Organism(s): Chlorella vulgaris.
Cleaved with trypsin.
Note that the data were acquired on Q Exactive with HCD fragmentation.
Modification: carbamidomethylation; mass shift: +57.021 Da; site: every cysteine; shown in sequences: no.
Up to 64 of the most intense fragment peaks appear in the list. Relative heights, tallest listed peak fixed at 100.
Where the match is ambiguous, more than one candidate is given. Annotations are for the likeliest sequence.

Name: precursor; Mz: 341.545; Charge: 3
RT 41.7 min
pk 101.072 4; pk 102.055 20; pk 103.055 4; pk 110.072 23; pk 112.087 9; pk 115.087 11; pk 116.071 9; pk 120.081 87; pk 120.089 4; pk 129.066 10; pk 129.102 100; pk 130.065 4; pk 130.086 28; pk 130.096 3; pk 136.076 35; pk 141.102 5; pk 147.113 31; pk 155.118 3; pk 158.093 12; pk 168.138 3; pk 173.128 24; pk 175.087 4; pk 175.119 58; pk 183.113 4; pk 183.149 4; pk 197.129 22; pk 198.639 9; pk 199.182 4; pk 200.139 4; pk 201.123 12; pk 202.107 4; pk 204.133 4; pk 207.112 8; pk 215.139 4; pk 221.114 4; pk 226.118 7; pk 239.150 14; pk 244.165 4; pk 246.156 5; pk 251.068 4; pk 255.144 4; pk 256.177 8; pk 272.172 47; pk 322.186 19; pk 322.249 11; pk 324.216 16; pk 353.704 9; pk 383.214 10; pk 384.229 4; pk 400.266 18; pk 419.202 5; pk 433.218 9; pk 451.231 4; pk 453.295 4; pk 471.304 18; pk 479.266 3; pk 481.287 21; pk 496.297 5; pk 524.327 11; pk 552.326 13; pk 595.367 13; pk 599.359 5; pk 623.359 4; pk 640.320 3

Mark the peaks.
120.081: b2-NH3++
175.119: y1
272.172: y2
481.287: b5
400.266: y3
471.304: y4
239.150: b2-NH3
552.326: b6
595.367: a7
158.093: y1-NH3
524.327: a6
112.087: Imm-R-NH3
256.177: b2
226.118: int PAG
599.359: y6
453.295: y4-H2O
384.229: y8++
255.144: y2-NH3
623.359: b7

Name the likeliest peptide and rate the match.
VRPAGAAKPR
Confidence in the match: 99%
Also possible: none in contention

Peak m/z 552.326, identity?
Peak at m/z 552.326, assigned b6: the first 6 residues (VRPAGA), charge 1+.